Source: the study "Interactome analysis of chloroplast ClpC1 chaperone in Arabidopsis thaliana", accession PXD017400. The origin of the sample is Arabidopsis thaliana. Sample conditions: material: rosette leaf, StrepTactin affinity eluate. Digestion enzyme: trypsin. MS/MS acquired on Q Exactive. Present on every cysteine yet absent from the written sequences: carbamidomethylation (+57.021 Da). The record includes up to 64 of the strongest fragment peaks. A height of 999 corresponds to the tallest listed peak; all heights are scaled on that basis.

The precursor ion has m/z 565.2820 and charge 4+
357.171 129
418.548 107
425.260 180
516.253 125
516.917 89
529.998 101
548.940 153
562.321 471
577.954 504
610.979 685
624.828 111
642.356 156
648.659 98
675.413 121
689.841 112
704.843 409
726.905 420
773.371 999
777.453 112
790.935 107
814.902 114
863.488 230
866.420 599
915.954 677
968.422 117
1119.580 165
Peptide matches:
1. AGADIVSVHCEQQSTIHLHR: confident
Modifications: only the fixed ones
Molecular formula: C94H152N32O31S
Explained intensity: 74%
Backbone bonds with an ion: 11 of 19
Precursor neutral mass: 2257.099 Da
Order not fixed by the main ion series: A1-D4, E11-Q13, S14-T15, L18-R20
Annotation:
y12++: 773.37
y15+++: 610.98
y15++: 915.95
y14++: 866.42
y14+++: 577.95
y4: 562.32
y11++: 704.84
y7: 863.49
y3: 425.26
y13+++: 548.94
y5: 675.41
y10++: 624.83
y16+++: 648.66